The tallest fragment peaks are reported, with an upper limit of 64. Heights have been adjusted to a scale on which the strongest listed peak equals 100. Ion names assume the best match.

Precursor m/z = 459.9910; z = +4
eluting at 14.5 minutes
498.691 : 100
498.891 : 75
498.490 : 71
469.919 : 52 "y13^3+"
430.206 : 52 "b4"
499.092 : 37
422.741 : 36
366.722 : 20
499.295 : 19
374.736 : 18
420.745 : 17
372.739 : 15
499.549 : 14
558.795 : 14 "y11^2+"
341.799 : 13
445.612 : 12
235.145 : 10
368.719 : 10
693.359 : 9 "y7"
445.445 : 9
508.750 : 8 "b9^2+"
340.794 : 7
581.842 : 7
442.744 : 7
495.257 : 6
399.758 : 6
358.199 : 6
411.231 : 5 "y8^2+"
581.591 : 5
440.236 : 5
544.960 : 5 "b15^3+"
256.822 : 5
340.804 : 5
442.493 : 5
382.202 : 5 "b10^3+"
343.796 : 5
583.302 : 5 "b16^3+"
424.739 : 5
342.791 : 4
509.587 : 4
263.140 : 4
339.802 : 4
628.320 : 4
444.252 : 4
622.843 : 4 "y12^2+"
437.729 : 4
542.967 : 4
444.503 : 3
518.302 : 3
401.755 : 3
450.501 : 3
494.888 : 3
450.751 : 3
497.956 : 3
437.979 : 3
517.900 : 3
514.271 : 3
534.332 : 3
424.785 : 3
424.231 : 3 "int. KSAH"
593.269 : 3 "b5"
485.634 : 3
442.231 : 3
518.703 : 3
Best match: RASDYKSAHKGFKGVDA, probability 0.90
Modifications: none
Elemental formula: C80H125N25O25
Mass error: +3.8 ppm
Matched intensity: 21%
Species: Homo sapiens
Residues the ladder does not order: R1-D4, S7-H9, G11-V15

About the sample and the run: The sample analysed here came from Homo sapiens. CUSA fluid centrifuged and pooled; 50 µg protein diluted in 0.1% formic acid and filtered through a 10 kDa FASP device; filtrate lyophilized and analysed undigested by nanoLC C18, Orbitrap Elite positive ESI, top-20 CID DDA. Conditions of this sample: material: CUSA fluid from 5-ALA negative periphery; clinical group: newly diagnosed glioblastoma; extract: <10 kDa filtrate, intact peptides (FASP); pooling: pooled across patients. The analysis was done without digesting the sample with a protease. Instrument of acquisition: LTQ Orbitrap Elite.